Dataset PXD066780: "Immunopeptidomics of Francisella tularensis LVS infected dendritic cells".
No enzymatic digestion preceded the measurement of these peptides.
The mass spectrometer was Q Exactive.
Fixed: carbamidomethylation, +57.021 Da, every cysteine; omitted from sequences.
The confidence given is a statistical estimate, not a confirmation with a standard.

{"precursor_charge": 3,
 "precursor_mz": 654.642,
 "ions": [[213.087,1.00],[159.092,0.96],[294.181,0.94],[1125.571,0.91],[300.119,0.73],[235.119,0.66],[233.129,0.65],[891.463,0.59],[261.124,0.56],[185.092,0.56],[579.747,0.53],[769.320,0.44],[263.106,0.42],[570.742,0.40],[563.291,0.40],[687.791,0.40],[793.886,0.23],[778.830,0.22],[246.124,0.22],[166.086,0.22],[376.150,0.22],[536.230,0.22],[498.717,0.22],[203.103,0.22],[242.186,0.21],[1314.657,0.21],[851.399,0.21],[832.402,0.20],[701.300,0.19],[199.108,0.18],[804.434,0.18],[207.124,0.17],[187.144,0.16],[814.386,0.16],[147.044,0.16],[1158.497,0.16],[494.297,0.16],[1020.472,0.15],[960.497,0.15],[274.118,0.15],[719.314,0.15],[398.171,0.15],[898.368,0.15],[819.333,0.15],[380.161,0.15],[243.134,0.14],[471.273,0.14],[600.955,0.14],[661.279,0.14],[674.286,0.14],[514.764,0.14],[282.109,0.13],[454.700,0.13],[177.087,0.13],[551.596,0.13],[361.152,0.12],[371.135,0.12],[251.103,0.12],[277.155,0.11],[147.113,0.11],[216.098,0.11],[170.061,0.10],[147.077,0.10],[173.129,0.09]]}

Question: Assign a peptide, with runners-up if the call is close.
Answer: YPDSWSTPHSYFSLKF, secure, 98%

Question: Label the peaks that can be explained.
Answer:
166.09,y1 +F
294.18,y2 +K
494.30,y4 +SL
804.43,y6 +YF
891.46,y7 +S
514.76,y8++ +H
1125.57,y9 +P
563.29,y9++
793.89,y13++
851.40,y14++ +D
261.12,b2 +YP
376.15,b3 +D
536.23,b9++
579.75,b10++ +S
661.28,b11++ +Y
277.16,y2-NH3
819.33,b7-H2O
570.74,b10-H2O++
769.32,b13-H2O++
233.13,a2
185.09,int(PD-CO)
199.11,int(TP)
207.12,int(PH-CO)
213.09,int(PD)
235.12,int(PH)
242.19,int(LK)
246.12,int(SW-CO)
251.10,int(SY)
274.12,int(SW)
282.11,int(PDS-H2O)
300.12,int(PDS)
361.15,int(SWS)
380.16,int(SYF-H2O)
398.17,int(SYF)
719.31,int(PHSYFS)
159.09,imm. W